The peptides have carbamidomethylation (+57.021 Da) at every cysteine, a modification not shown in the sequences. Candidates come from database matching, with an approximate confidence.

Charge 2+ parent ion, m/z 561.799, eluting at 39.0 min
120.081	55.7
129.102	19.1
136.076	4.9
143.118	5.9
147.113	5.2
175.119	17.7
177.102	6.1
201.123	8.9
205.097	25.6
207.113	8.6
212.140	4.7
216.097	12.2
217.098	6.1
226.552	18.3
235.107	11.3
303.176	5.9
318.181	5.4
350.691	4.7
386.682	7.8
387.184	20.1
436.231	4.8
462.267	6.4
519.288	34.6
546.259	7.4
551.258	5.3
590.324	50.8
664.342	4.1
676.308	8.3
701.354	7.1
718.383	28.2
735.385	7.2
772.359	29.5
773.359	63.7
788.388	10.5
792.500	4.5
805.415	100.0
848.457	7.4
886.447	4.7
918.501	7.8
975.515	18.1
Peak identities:
y1	175.119
y4	462.267
y5	519.288
y6	590.324
y7	718.383
y8	805.415
y9	918.501
y10	975.515
b2	205.097
b3	318.181
y7-NH3	701.354
y7-H2O++	350.691
y8-NH3	788.388
a2	177.102
int IS	201.123
int SQ	216.097
imm. F	120.081
Putative peptide: FGISQAGSTVR
Estimated confidence: confident
Could also be: n/a
PTMs: none
Chemical formula: C48H79N15O16
Monoisotopic mass: 1121.5829 Da
Intensity explained: 60%
Backbone bonds with an ion: 8 of 10
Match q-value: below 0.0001
From protein: Permease (Ferpe_0594, H9UB31)
Position in protein: 8-18
Taxon: Fervidobacterium pennivorans
Observed mass: 1121.583 Da
Peptide ends: one end was not made by the enzyme
Residues whose order the peaks leave open: S8-V10

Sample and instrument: The sample originates from Fervidobacterium pennivorans DSM 9078. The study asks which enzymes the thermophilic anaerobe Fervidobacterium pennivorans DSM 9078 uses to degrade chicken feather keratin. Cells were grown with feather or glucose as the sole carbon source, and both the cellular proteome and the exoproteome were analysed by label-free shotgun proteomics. Conditions of this sample: strain: DSM 9078; genome: CP003260. Proteins were digested with trypsin. Acquisition was done on Orbitrap Exploris 480.